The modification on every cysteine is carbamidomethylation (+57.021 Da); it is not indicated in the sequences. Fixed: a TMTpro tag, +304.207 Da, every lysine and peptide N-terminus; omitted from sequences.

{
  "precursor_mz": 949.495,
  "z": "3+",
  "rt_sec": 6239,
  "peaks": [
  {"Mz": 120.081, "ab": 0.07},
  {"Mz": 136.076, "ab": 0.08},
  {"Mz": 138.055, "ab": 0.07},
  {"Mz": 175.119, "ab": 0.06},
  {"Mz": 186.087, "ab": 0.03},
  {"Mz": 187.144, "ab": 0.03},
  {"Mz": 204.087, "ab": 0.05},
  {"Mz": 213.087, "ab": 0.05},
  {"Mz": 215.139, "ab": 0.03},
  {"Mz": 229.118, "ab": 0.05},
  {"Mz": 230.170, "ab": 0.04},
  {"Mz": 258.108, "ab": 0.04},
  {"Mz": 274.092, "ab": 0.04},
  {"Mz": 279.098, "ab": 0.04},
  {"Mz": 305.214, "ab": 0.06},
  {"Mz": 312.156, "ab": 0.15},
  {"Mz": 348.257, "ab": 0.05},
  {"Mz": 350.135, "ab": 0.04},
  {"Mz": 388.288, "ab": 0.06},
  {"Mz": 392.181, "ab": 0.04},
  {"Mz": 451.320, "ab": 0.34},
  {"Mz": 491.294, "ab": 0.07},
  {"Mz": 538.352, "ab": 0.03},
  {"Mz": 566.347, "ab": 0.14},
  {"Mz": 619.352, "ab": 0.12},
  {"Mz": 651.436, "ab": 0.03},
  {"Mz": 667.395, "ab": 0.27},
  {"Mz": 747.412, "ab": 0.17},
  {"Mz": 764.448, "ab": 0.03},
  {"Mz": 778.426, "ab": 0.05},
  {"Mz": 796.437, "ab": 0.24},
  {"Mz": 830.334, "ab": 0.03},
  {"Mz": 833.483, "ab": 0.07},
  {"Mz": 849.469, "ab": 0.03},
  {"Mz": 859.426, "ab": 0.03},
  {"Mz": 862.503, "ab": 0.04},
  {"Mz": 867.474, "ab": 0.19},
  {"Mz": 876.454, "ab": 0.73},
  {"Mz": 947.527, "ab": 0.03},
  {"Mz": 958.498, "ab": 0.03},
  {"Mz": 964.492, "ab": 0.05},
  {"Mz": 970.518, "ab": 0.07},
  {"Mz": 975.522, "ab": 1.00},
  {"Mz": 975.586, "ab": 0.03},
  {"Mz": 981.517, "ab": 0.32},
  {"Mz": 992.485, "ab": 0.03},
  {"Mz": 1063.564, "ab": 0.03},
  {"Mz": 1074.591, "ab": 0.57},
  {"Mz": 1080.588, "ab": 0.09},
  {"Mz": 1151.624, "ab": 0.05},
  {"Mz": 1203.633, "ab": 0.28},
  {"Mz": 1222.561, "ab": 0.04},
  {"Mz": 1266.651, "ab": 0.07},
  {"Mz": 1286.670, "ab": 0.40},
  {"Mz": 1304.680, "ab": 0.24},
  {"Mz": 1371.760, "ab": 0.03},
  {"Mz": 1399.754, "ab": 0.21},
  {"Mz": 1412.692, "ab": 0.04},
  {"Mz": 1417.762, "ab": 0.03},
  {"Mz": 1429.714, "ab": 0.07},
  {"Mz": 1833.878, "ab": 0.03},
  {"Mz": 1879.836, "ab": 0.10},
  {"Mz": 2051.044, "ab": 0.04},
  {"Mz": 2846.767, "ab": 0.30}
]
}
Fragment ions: 975.522 b5 | 876.454 b4 | 1074.591 b6 | 1286.670 b8-18 | 451.320 y1 | 981.517 y6 | 1203.633 b7 | 667.395 y3 | 1304.680 b8 | 796.437 y4 | 1399.754 b9-18 | 867.474 y5 | 747.412 b3 | 566.347 y2 | 619.352 b2 | 1080.588 y7 | 136.076 imm Y | 1429.714 y10 | 1266.651 y9 | 491.294 b1 | 305.214 tag ion | 778.426 y4-18 | 964.492 y6-17 | 1151.624 y8 | 229.118 internal EV | 350.135 internal YDA | 392.181 internal IYD | 258.108 internal QE | 2051.044 b15 | 279.098 internal YD | 1412.692 y10-17 | 187.144 internal TI-28 | 958.498 b5-17 | 1417.762 b9 | 186.087 internal NA | 947.527 a5 | 859.426 b4-17 | 849.469 y5-18 | 215.139 internal TI | 1063.564 y7-17
First choice: WQQEVVETIYDAVNAETDK, probability 99%
Modifications: only the fixed ones
Elemental formula: C114[13C]14H198N26[15N]4O42
Calculated mass: 2845.4631 Da
Cleavages seen: 18 of 18
Order not shown by the fragments: none

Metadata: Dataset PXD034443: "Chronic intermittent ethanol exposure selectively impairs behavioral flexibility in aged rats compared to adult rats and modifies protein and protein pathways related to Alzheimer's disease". The sample was taken from Rattus norvegicus. Experimental condition: material: hippocampus; time: young adult (8 weeks old at start); tmt mix: ethanol gavage and water gavage rats; fraction: 22. Cleaved with trypsin. Instrument: Q Exactive HF.